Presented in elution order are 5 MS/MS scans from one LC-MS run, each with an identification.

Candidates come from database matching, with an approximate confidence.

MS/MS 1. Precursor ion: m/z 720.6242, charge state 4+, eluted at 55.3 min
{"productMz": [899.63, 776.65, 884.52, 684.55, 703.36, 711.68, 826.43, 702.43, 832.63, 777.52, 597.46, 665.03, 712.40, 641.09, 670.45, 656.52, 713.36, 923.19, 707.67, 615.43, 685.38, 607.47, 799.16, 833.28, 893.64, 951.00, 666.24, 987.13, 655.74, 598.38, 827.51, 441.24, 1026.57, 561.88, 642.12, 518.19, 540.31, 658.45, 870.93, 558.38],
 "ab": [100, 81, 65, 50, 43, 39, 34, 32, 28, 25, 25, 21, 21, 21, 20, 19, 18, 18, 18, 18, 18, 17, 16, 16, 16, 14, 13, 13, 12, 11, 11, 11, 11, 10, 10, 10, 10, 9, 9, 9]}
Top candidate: IASLTDEEKANGVIASSAGNHAQGVALGAK (confidence 0.90)
Molecular formula: C121H203N37O44
Calculated mass: 2878.4785 Da
Explained intensity: 35%
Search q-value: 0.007
Protein's organism: Clostridioides difficile
Order not fixed by the main ion series: I1-L4, T5-G12, I14-A15, S17-A18, G19-Q23, V25-K30
Identified fragments: y5-H2O (441.24) | y17+++ (518.19) | y6-H2O (540.31) | y6 (558.38) | y12++ (561.88) | y13++ or y7-H2O (597.46) | y7 (615.43) | y14++ (641.09) | b13++ (665.03) | y15++ (684.55) | y17++ (776.65) | y18++ (826.43) | y26+++ (832.63)

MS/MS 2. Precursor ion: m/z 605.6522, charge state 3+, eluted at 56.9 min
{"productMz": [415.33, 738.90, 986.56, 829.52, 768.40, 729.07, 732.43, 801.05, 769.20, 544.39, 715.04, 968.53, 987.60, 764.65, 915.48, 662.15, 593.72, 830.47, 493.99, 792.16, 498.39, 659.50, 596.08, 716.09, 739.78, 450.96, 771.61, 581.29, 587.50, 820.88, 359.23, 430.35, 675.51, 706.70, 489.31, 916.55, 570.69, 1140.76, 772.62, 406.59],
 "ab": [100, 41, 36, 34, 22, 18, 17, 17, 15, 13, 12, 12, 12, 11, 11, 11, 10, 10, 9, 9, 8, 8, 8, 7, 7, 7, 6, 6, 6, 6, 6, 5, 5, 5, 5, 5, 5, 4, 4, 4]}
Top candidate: TIGLLTSGGDAPGMNAAIR (confidence 0.99)
Molecular formula: C76H131N23O26S
Calculated mass: 1813.9356 Da
Explained intensity: 67%
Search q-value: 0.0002
Protein's organism: Clostridioides difficile
Order not fixed by the main ion series: T1-I2, G3-L5, T6-D10
Identified fragments: y3 (359.23) | y8++ (415.33) | y4 (430.35) | y9++ (450.96) | b11++ (493.99) | b5 (498.39) | y5 (544.39) | y14++ (659.50) | y6 (675.51) | b16++ (729.07) | y7 (732.43) | b17++ (764.65) | y17-H2O++ (792.16) | y17++ (801.05) | b18++ (820.88) | y8 (829.52) | y8 isotope (830.47) | b10 (915.48) | b10 isotope (916.55) | b11-H2O (968.53) | b11 (986.56) | b11 isotope (987.60) | b13 (1140.76)

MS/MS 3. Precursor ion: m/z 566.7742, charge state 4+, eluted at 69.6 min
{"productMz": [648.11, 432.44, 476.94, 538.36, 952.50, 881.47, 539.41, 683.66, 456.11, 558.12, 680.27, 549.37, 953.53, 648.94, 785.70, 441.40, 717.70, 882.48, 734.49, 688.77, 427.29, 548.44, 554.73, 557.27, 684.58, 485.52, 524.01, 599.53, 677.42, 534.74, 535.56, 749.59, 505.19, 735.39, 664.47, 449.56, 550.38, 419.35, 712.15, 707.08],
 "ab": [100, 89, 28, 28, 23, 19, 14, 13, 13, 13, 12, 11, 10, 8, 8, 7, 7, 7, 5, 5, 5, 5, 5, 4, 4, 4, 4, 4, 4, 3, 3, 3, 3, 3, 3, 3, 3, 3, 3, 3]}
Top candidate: EAEHVEGFAPEVAWVTHGGNK (confidence 0.99)
Molecular formula: C101H146N28O32
Calculated mass: 2263.0658 Da
Explained intensity: 60%
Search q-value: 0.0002
Protein's organism: Clostridioides difficile
Order not fixed by the main ion series: E1-E6, G7-F8, P10-K21
Identified fragments: y12+++ (432.44) | y13+++ (456.11) | a5 (538.36) | y12++ (648.11) | y13++ or b13++ (683.66) | y15++ (785.70) | y8-NH3 or b8-H2O (881.47) | y9-NH3 or b9-H2O (952.50)

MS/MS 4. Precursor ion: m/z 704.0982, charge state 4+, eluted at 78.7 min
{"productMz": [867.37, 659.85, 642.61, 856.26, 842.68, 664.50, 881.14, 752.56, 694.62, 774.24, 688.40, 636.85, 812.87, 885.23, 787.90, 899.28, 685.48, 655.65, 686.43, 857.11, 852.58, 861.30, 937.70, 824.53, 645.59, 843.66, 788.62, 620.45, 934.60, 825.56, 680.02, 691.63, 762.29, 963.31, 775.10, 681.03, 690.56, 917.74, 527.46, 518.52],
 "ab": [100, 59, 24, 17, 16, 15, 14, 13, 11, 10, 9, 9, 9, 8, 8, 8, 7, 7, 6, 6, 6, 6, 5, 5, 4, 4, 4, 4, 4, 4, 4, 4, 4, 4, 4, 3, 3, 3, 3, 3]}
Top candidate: TLYDRYQLGEAVDFANIDKAPEER (confidence 0.90)
Molecular formula: C124H189N33O42
Calculated mass: 2812.3668 Da
Explained intensity: 35%
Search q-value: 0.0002
Protein's organism: Clostridioides difficile
Order not fixed by the main ion series: T1-L2, D4-Q7, V12-R24
Identified fragments: y13++ (752.56) | y14++ (787.90) | y21+++ (812.87) | y15++ (852.58) | y22+++ (867.37) | y16++ (881.14) | y17++ (937.70)

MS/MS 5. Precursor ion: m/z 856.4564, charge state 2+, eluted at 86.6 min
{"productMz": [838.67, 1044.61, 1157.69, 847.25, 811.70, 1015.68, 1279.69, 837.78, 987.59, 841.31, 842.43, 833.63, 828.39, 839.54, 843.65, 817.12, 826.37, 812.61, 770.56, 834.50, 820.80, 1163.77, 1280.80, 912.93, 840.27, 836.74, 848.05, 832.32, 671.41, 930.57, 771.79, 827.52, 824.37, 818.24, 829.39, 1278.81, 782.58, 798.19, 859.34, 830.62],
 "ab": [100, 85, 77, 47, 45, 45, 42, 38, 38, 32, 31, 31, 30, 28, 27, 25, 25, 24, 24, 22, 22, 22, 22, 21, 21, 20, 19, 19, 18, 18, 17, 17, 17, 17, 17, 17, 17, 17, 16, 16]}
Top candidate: VDNLIIGGGMAYTFLK (confidence 0.90)
Molecular formula: C79H126N18O22S
Calculated mass: 1710.9015 Da
Explained intensity: 25%
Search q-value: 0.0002
Protein's organism: Clostridioides difficile
Order not fixed by the main ion series: V1-I5, G9-A11, Y12-K16
Identified fragments: y5 (671.41) | b8 (782.58) | precursor-H2O++ (847.25) | y8 (930.57) | y9 (987.59) | y10 (1044.61) | y11 (1157.69)

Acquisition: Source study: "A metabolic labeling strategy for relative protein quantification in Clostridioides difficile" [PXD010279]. Taxon: Clostridioides difficile 630. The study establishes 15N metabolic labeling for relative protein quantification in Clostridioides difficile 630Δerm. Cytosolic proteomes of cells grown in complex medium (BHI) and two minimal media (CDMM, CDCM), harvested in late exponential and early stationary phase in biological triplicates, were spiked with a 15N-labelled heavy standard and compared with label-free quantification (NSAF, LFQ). Cytosolic protein from sonicated cells, 14N sample mixed 1:1 with 15N heavy standard, SDS-PAGE with 10 gel slices, in-gel trypsin digestion, iRT peptides; nanoLC C18 80 min gradient, LTQ Orbitrap Velos Pro, top-20 DDA. Sample details: strain: 630Δerm; material: cells; extract: cytosolic protein fraction; medium: brain heart infusion (BHI) complex medium; time: late exponential phase; internal standard: 15N-labelled cells grown on 15N-CDCM. Cleavage enzyme: trypsin. Mass spectrometer LTQ Orbitrap Velos, fragmentation CID. Fragment masses are of low resolution, good to about 0.5 m/z.